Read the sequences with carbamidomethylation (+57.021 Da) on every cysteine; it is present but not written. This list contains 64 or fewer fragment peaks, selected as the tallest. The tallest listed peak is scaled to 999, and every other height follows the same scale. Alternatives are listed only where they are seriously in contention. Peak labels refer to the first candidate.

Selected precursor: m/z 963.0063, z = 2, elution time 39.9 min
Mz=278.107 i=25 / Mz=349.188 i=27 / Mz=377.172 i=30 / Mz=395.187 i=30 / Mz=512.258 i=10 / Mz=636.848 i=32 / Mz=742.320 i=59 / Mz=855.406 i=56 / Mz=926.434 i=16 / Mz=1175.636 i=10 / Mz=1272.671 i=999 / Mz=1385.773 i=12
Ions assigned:
  1175.636 y11
  1272.671 y12 +P
  636.848 y12++
  1385.773 y13 +L
  278.107 b3 +GYG
  377.172 b4 +V
  349.188 a4
  395.187 internal PPAE
Peptide matches:
1. GYGVYLPPAEEFAIASLK: 90%
Modifications: none; Chemical formula: C92H137N19O26; Intensity explained: 89%; Bonds covered: 5 of 17; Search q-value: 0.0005; Protein: Translation elongation factor EF1B, gamma chain, conserved (COLO4_17703, A0A1R3JBT3); Organism: Corchorus olitorius; Order taken from the database: G1-G3, P8-K18

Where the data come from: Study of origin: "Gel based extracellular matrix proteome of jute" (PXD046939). The biological source of the sample is Corchorus olitorius. Recorded for this sample: strain: O-4; material: seedling. Protease used: trypsin. The mass spectrometer used for acquisition was TripleTOF 6600.